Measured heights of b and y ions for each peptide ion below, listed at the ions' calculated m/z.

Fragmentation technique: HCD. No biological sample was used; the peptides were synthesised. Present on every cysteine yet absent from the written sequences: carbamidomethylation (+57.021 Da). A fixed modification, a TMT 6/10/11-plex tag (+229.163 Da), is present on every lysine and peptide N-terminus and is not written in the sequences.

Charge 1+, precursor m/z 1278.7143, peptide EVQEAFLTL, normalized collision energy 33
{359.213, 350} [b1]
{458.281, 350} [b2]
{586.340, 390} [b3]
{715.382, 809} [b4]
{786.419, 999} [b5]
{821.440, 10} [y7]
{933.488, 899} [b6]
{1046.572, 450} [b7]
{1147.620, 150} [b8]

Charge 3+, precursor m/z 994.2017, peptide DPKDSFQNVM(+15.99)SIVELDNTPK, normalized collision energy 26
{345.197, 619} [b1]
{376.276, 130} [y1]
{457.771, 649} [b4²⁺]
{473.328, 999} [y2]
{574.376, 230} [y3]
{638.851, 150} [b7²⁺]
{688.419, 470} [y4]
{695.872, 180} [b8²⁺]
{745.406, 619} [b9²⁺]
{746.400, 190} [y11²⁺]
{803.446, 450} [y5]
{818.924, 440} [b10²⁺]
{862.440, 420} [b11²⁺]
{916.530, 410} [y6]
{918.982, 699} [b12²⁺]
{968.516, 649} [b13²⁺]
{1033.037, 549} [b14²⁺]
{1034.035, 300} [y16²⁺]
{1045.573, 410} [y7]
{1089.579, 280} [b15²⁺]
{1144.641, 340} [y8]
{1147.093, 310} [b16²⁺]
{1254.638, 210} [b18²⁺]
{1318.704, 100} [y19²⁺]
{1344.757, 120} [y10]

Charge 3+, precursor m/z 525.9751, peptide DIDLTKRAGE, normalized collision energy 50
{148.060, 100} [y1]
{205.082, 90} [y2]
{276.119, 10} [y3]
{345.197, 609} [b1]
{432.220, 60} [y4]
{458.281, 240} [b2]
{502.309, 220} [y7²⁺]
{559.822, 30} [y8²⁺]
{572.853, 50} [b6²⁺]
{573.308, 999} [b3]
{616.364, 60} [y9²⁺]
{686.392, 140} [b4]
{787.440, 60} [b5]

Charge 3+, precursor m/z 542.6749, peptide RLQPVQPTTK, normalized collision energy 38
{193.639, 30} [b1²⁺]
{289.689, 20} [y3²⁺]
{314.211, 330} [b3²⁺]
{338.216, 150} [y4²⁺]
{362.737, 330} [b4²⁺]
{376.276, 320} [y1]
{386.271, 70} [b1]
{402.245, 20} [y5²⁺]
{412.271, 450} [b5²⁺]
{476.301, 859} [b6²⁺]
{477.323, 340} [y2]
{499.355, 40} [b2]
{524.827, 50} [b7²⁺]
{575.351, 50} [b8²⁺]
{578.371, 290} [y3]
{627.414, 390} [b3]
{675.424, 999} [y4]
{803.482, 100} [y5]
{823.535, 160} [b5]
{951.594, 140} [b6]